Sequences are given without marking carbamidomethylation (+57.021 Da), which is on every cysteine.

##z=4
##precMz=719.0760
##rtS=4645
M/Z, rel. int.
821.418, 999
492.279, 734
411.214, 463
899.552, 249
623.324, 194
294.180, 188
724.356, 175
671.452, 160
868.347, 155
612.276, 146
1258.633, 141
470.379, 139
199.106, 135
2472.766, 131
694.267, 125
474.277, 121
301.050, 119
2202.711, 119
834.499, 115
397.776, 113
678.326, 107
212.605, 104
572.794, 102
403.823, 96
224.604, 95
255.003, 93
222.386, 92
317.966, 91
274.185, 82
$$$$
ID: DM[Oxidation]KDTSPDGDKIGDDEFAVPTMPTFK - 0.90
PTMs: oxidation on M2
Mass error: -1.2 ppm
Explained intensity: 54%
Bond coverage: 6 of 25
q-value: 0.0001
Protein: Putative dihem cytochrome c (NITMOv2_0741, A0A0K2G990)
Location: 90-115
Species: Nitrospira moscoviensis
Assigned peaks: 294.180: y2+ +FK, 492.279: y4+ +PT, 623.324: y5+ +M, 821.418: y7+ +PT, 411.214: y7++, 694.267: b6+, 868.347: b16++, 199.106: PT internal

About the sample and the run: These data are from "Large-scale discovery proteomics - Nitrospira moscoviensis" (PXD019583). The analysed material came from Nitrospira moscoviensis. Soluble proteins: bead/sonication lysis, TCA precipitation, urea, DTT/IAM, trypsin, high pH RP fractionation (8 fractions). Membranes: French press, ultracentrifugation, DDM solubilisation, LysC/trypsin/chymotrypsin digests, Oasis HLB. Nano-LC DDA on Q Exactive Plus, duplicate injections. Conditions of this sample: run type: fraction series; strain: M-1; genome: NZ_CP011801.1; material: cells; medium: NOB mineral salts medium with nitrite; setting: membrane bioreactor, steady state; extract: soluble protein fraction, high pH reversed-phase fractionated; fraction: high pH fraction 4. The sample was digested using trypsin.